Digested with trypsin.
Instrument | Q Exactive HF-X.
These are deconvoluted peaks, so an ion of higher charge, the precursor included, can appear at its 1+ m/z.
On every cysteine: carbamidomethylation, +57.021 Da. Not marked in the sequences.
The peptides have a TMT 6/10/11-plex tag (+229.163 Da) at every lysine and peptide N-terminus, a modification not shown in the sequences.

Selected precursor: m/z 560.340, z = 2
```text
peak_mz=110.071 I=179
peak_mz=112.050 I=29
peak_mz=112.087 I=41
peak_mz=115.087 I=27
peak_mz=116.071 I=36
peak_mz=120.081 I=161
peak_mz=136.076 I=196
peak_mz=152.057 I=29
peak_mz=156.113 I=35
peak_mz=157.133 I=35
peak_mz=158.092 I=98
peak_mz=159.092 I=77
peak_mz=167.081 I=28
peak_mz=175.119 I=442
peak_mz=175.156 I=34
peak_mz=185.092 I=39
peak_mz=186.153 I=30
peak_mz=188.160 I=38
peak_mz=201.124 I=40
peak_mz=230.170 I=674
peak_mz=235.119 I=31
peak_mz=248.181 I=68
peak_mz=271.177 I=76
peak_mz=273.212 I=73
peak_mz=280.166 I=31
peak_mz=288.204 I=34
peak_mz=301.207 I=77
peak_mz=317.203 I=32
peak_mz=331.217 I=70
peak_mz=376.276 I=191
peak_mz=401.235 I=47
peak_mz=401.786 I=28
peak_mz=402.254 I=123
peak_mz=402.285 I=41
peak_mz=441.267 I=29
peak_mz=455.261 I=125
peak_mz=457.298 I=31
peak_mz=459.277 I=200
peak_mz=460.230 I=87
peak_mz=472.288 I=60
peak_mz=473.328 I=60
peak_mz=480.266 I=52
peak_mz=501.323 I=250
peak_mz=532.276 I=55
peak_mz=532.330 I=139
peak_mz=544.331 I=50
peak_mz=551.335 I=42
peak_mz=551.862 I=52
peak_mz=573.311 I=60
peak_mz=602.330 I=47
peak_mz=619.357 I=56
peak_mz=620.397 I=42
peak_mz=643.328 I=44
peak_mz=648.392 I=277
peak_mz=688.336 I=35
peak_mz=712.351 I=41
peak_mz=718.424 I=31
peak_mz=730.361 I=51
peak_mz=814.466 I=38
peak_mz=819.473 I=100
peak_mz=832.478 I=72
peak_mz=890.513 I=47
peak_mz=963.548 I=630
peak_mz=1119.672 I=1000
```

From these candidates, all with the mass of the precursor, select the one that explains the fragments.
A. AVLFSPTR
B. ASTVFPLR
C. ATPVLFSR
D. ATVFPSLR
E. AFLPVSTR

Answer: D

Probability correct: 0.99
Assignments:
1119.672,precursor
230.170,cleaved tag
175.119,y1
648.392,b4
501.323,b3
120.081,imm. F
455.261,y4-NH3
402.254,b2
819.473,y7
158.092,y1-NH3
301.207,b1
271.177,y2-NH3
273.212,a1
832.478,b6
473.328,a3
472.288,y4
619.357,y5
602.330,y5-NH3
401.235,y7-H2O²⁺
551.335,precursor-H2O²⁺
620.397,a4
112.087,imm. R-NH3
814.466,b6-H2O
288.204,y2
718.424,y6